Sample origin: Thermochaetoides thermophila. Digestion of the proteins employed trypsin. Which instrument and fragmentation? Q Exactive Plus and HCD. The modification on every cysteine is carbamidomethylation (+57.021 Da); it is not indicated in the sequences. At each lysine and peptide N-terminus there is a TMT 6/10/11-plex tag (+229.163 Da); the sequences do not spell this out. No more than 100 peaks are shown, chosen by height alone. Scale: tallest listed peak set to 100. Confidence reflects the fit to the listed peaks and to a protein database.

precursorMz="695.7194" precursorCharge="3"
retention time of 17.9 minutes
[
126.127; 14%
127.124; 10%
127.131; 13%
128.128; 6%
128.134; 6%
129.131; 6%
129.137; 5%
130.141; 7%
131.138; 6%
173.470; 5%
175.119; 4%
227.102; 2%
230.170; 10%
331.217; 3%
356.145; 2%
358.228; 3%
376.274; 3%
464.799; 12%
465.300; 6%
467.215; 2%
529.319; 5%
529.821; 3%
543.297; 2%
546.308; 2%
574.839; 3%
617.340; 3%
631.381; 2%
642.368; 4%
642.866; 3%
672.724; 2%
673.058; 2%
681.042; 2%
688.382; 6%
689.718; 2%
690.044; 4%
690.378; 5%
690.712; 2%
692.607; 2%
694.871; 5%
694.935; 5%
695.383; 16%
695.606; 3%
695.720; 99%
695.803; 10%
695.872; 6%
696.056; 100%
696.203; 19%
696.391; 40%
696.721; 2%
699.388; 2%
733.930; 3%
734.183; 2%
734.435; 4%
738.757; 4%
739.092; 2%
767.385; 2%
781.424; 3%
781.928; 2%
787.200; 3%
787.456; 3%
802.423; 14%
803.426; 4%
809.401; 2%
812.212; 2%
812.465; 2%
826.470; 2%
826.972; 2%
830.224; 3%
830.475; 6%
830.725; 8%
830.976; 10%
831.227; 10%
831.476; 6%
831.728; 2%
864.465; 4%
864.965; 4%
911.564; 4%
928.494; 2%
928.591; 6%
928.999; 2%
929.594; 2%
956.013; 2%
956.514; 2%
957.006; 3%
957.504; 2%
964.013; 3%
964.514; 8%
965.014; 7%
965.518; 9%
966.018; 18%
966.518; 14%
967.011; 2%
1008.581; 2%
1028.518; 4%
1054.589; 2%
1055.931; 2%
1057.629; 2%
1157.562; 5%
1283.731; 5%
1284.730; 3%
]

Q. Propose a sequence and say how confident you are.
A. QSTAANPEEPWLKR
Confidence in the match: secure, 99%

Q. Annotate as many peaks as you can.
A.
696.056	precursor(3+) M+1
695.720	precursor(3+)
696.391	precursor(3+) M+2
126.127	reporter
802.423	b6
127.131	reporter
464.799	y5(2+)
127.124	reporter
230.170	intact tag
130.141	reporter
928.591	y5
128.134	reporter
688.382	b5
131.138	reporter
465.300	y5(2+) M+1
129.131	reporter
128.128	reporter
129.137	reporter
529.319	y6(2+)
1157.562	b9
1283.731	y8
690.378	precursor-NH3(3+) M+1
864.965	y13(2+) M+1
803.426	b6 M+1
864.465	y13(2+)
642.368	y8(2+)
1028.518	b8
690.044	precursor-NH3(3+)
175.119	y1
911.564	y5-NH3
1284.730	y8 M+1
358.228	b1
617.340	b4
529.821	y6(2+) M+1
642.866	y8(2+) M+1
696.721	precursor(3+) M+3
956.514	b13(2+) M+1
689.718	precursor-H2O(3+)
956.013	b13(2+)
356.145	int. PEE
929.594	y5 M+1
699.388	y9(2+)
546.308	b3
1057.629	y6
690.712	precursor-NH3(3+) M+2

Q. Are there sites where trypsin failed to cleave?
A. 1; cleavage was missed after K13.

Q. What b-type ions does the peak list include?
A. b1, b3, b4, b5, b6, b8, b9 and b13.

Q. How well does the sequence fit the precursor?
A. The theoretical value, m/z 695.7213, yields a relative error of -2.7 ppm.